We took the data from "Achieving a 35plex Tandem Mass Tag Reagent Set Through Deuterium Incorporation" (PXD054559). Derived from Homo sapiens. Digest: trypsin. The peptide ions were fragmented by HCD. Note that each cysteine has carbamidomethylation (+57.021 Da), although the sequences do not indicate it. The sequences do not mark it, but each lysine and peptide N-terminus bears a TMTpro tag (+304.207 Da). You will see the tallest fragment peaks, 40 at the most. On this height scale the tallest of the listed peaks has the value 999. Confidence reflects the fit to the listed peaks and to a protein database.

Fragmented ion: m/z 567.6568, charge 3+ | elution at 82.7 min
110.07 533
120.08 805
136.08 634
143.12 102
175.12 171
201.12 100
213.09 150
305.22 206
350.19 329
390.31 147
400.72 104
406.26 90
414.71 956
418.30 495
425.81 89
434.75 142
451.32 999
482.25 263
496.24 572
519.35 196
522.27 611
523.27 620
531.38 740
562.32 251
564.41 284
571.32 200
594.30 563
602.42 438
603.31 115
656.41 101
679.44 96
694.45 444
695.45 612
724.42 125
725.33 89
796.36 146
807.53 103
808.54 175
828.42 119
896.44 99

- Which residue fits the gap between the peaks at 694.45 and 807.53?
  The gap is 113.08, which matches leucine or isoleucine (L/I), residue mass 113.08.

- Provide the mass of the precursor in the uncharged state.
  Using (m/z − 1.00728) × 3, the mass is 1699.949 Da.

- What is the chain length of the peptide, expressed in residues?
  12 residues long.

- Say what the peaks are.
  b(2) = 531.38; Y immonium = 136.08; y(4) = 522.27; b(1) = 418.30; b(3) = 694.45; tag ion = 305.22; y(1) = 175.12; a(1) = 390.31; b(4) = 807.53

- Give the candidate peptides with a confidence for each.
  ILYIVASDPYSR
Probability correct: 0.99

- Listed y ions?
  y1 and y4.